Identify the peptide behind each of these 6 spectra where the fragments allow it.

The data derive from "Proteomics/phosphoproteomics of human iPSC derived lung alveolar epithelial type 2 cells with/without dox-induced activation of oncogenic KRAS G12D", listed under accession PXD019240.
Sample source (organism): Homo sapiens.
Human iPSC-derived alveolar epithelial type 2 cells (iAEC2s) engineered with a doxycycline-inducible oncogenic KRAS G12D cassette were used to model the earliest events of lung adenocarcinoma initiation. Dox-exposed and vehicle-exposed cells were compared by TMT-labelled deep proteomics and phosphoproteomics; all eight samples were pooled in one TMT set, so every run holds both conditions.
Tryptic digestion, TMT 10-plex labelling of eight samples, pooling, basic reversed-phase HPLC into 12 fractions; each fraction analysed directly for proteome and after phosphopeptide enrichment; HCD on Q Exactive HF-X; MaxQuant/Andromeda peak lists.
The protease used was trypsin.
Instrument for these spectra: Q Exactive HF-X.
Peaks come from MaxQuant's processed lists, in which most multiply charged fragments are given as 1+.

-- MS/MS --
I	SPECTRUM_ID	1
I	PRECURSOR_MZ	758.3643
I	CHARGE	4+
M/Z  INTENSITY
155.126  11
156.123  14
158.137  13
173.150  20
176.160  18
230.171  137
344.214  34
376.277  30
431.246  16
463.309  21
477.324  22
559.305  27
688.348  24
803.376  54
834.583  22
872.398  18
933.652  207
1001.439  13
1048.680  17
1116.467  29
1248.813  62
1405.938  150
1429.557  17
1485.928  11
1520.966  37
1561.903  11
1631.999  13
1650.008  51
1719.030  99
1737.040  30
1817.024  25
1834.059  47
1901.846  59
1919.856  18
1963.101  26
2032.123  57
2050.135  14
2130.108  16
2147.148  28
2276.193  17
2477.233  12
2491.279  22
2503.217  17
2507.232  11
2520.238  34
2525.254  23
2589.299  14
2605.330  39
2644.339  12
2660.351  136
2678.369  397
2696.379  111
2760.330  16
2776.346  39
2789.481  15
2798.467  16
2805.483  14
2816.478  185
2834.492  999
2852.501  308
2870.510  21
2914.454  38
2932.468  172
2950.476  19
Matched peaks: {"376.277": "y1", "477.324": "y2", "834.583": "y3", "933.652": "y4", "1048.680": "y5", "1405.938": "y6", "1520.966": "y7", "1650.008": "y8", "344.214": "b1", "431.246": "b2", "559.305": "b3", "688.348": "b4", "803.376": "b5", "1631.999": "y8-18", "1719.030": "y9-98", "1834.059": "y10-98", "1963.101": "y11-98", "2130.108": "y12-98", "872.398": "b6-98", "1001.439": "b7-98", "1116.467": "b8-98", "230.171": "whole tag"}
Interpretation: [TMT6plex]-NSQEDS[Phospho]EDS[Phospho]EDK[TMT6plex]DVK[TMT6plex]TK[TMT6plex] (99%)

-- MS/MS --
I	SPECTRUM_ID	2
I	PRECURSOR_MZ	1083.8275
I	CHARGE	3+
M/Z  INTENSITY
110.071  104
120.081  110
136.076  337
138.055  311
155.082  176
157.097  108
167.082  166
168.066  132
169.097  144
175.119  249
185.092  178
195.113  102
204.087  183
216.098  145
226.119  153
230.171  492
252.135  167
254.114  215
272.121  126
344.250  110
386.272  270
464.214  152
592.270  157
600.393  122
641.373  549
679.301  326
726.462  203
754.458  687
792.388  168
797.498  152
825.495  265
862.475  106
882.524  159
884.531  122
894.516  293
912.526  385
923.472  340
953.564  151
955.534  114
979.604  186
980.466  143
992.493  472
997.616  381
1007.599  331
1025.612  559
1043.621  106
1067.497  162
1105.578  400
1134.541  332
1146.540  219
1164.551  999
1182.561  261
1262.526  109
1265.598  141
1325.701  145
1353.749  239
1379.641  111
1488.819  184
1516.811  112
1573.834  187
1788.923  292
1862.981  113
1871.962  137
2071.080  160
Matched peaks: {"175.119": "y1", "1262.526": "y12", "386.272": "b1", "923.472": "b5", "592.270": "y6-98", "679.301": "y7-98", "792.388": "y8-98", "980.466": "y10-98", "1067.497": "y11-98", "1164.551": "y12-98", "1265.598": "y13-98", "1379.641": "y14-98", "641.373": "b3-98", "754.458": "b4-98", "825.495": "b5-98", "912.526": "b6-98", "992.493": "b6-18", "1025.612": "b7-98", "1105.578": "b7-18", "1353.749": "b11-98", "1516.811": "b12-98", "1573.834": "b13-98", "1788.923": "b15-98", "157.097": "int(PS-28)", "167.082": "int(PS-18)", "185.092": "int(PS)", "216.098": "int(TN)", "136.076": "imm Y", "230.171": "whole tag"}
Interpretation: [TMT6plex]-RWS[Phospho]LASLPSSGYGTNTPSSTLSSSSSS[Phospho]R (25%); else [TMT6plex]-RWS[Phospho]LASLPSSGYGTNTPSSTLSSSS[Phospho]SSR (20%); else [TMT6plex]-RWS[Phospho]LASLPSSGYGTNTPSSTLSS[Phospho]SSSSR (20%); else [TMT6plex]-RWS[Phospho]LASLPSSGYGTNTPSSTLSSS[Phospho]SSSR (15%)

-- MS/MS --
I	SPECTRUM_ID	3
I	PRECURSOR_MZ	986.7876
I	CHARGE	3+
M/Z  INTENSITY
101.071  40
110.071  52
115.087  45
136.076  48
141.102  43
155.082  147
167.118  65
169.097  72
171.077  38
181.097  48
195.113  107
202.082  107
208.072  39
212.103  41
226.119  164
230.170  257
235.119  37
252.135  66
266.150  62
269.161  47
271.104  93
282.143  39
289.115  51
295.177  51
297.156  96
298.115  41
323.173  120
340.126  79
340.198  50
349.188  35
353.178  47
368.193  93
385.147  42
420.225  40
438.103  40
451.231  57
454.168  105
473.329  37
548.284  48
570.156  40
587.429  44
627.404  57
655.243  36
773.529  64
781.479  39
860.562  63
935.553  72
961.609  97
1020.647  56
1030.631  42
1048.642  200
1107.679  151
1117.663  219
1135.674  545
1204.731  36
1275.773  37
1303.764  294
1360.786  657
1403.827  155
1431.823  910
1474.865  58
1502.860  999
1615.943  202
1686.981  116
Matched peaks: {"587.429": "b1", "773.529": "b3", "860.562": "b4", "961.609": "b5", "1048.642": "b6", "1135.674": "b7", "1303.764": "b9", "1360.786": "b10", "1431.823": "b11", "1502.860": "b12", "1615.943": "b13", "1686.981": "b14", "202.082": "y2-98", "289.115": "y3-98", "570.156": "y5-98", "1030.631": "b6-18", "1117.663": "b7-18", "1020.647": "a6", "1107.679": "a7", "1275.773": "a9", "1403.827": "a11", "1474.865": "a12", "141.102": "int(PA-28)", "169.097": "int(PA)", "226.119": "int(PAG)", "297.156": "int(PAGA)", "368.193": "int(PAGAA)", "230.170": "whole tag"}
Interpretation: [TMT6plex]-K[TMT6plex]SVSTSSPAGAAIASTSGASNNS[Phospho]SS[Phospho]N (25%); else [TMT6plex]-K[TMT6plex]SVSTSSPAGAAIAS[Phospho]TSGASNNSSS[Phospho]N (15%); else [TMT6plex]-K[TMT6plex]SVSTSSPAGAAIASTS[Phospho]GASNNSSS[Phospho]N (10%); else [TMT6plex]-K[TMT6plex]SVSTSSPAGAAIASTSGASNNS[Phospho]S[Phospho]SN (10%)

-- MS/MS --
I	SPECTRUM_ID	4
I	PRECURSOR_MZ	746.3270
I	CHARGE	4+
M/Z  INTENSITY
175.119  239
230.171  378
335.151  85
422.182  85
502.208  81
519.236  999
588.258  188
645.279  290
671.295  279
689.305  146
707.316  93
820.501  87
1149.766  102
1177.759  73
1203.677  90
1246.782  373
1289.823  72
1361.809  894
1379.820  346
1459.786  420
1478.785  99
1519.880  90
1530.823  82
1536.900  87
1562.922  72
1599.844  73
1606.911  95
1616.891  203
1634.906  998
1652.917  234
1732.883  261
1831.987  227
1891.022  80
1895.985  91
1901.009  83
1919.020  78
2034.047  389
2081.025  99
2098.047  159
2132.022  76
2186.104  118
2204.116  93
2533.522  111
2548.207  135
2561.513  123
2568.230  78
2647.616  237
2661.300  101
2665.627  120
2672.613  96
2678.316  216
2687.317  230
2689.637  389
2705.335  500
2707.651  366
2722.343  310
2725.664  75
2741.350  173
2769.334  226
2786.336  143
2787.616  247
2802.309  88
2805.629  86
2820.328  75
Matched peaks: {"175.119": "y1", "335.151": "y2", "422.182": "y3", "519.236": "y4", "820.501": "b5", "1177.759": "b6", "1379.820": "b8", "1652.917": "b11", "502.208": "y4-17", "588.258": "y5-98", "689.305": "y6-98", "1246.782": "b7-18", "1361.809": "b8-18", "1519.880": "b10-18", "1634.906": "b11-18", "1895.985": "b13-18", "2098.047": "b15-98", "2132.022": "b15-64", "1149.766": "a6", "230.171": "whole tag"}
Interpretation: [TMT6plex]-PVTHRK[TMT6plex]SDASDM[Oxidation]NS[Phospho]DTS[Phospho]PSC[Carbamidomethyl]R (40%); else [TMT6plex]-PVTHRK[TMT6plex]S[Phospho]DASDM[Oxidation]NSDTS[Phospho]PSC[Carbamidomethyl]R (30%); else [TMT6plex]-PVTHRK[TMT6plex]SDAS[Phospho]DM[Oxidation]NSDTS[Phospho]PSC[Carbamidomethyl]R (20%)

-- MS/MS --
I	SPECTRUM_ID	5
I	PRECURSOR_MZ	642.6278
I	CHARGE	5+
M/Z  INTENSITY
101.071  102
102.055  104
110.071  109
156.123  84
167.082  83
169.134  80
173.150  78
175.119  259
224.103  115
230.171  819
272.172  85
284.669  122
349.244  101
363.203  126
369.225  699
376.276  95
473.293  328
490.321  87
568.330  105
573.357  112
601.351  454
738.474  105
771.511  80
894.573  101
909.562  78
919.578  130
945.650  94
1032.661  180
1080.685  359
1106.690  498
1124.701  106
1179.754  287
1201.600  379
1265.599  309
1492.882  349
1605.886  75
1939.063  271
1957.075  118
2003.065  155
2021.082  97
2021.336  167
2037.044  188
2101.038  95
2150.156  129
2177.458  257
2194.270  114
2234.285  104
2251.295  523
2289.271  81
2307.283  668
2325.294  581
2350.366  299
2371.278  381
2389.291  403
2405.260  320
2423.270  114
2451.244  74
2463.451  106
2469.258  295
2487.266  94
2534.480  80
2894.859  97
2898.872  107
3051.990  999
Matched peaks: {"376.276": "y1", "2177.458": "y11", "919.578": "b4", "1032.661": "b5", "102.055": "imm E", "230.171": "whole tag"}
Interpretation: [TMT6plex]-NK[TMT6plex]AFIPPK[TMT6plex]EK[TMT6plex]PIVK[TMT6plex]PK[TMT6plex] (60%)

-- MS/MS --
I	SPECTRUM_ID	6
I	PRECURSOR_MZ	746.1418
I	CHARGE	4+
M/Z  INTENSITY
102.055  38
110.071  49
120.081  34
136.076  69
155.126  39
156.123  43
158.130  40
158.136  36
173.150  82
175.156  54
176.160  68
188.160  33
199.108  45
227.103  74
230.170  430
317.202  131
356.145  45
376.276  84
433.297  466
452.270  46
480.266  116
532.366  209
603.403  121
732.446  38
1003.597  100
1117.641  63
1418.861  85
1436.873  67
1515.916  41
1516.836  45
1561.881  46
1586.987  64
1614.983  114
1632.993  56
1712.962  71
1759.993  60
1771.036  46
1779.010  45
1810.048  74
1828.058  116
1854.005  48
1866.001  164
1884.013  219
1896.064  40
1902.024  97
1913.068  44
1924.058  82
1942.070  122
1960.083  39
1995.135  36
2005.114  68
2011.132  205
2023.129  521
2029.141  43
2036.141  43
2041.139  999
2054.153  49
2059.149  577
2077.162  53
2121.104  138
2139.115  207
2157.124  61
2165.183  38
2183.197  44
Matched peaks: {"376.276": "y1", "433.297": "y2", "532.366": "y3", "603.403": "y4", "732.446": "y5", "1436.873": "b6", "1632.993": "b8", "1418.861": "b6-18", "1515.916": "b7-18", "1614.983": "b8-18", "102.055": "imm E", "120.081": "imm F", "230.170": "whole tag"}
Interpretation: [TMT6plex]-K[TMT6plex]FSK[TMT6plex]EEPVS[Phospho]S[Phospho]GPEEAVGK[TMT6plex] (35%); else [TMT6plex]-K[TMT6plex]FS[Phospho]K[TMT6plex]EEPVS[Phospho]SGPEEAVGK[TMT6plex] (30%); else [TMT6plex]-K[TMT6plex]FS[Phospho]K[TMT6plex]EEPVSS[Phospho]GPEEAVGK[TMT6plex] (20%)